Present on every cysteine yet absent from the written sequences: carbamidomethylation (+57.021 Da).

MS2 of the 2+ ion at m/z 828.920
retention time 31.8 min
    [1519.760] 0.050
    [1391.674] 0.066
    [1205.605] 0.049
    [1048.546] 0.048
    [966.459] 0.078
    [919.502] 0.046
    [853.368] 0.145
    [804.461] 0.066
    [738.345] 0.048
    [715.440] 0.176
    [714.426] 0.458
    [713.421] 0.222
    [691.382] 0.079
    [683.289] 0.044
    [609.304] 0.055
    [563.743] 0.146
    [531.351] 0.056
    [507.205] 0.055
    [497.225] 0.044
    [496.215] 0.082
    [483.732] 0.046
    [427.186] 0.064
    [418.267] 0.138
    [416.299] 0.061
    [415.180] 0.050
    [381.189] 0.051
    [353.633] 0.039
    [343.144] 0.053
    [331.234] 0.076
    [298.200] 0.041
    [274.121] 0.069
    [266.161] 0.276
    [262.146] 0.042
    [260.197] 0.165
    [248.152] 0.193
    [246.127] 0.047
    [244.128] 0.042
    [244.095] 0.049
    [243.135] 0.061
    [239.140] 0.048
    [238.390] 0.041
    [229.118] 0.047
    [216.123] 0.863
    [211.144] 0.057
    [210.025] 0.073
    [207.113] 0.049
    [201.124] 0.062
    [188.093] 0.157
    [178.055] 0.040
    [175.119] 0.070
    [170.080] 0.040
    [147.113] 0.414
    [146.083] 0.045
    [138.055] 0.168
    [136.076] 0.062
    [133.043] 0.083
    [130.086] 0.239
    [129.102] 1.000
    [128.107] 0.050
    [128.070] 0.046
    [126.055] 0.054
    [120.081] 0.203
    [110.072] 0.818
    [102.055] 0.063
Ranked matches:
- HKDDIEDICISAIK (99%)
Modifications: only the fixed ones
Molecular formula: C70H117N19O25S
Theoretical neutral mass: 1655.8189 Da
Share of listed intensity explained: 59%
Bond coverage: 13 of 13
Source protein: Dynein axonemal heavy chain 8 (DNAH8, Q96JB1)
Position in protein: 1393-1406
Measured neutral mass: 1655.825 Da
Annotation: [(102.055, "imm. E"), (110.072, "imm. H"), (129.102, "y1-H2O"), (130.086, "y1-NH3"), (133.043, "imm. C(cam)"), (147.113, "y1"), (201.124, "int(IS)"), (229.118, "int(DI)"), (243.135, "int(IE)"), (244.128, "int(KD)"), (246.127, "int(IC-CO)"), (248.152, "b2-H2O"), (260.197, "y2"), (266.161, "b2"), (274.121, "int(IC)"), (331.234, "y3"), (381.189, "b3"), (418.267, "y4"), (427.186, "b7++"), (483.732, "b8++"), (496.215, "b4"), (531.351, "y5"), (563.743, "b9++"), (609.304, "b5"), (691.382, "y6"), (738.345, "b6"), (804.461, "y7"), (853.368, "b7"), (919.502, "y8"), (966.459, "b8"), (1048.546, "y9"), (1391.674, "y12"), (1519.760, "y13")]

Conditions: The sample under study is from Homo sapiens. Conditions of this sample: material: ejaculated spermatozoa. The proteins were cleaved with trypsin. The fragmentation method was HCD.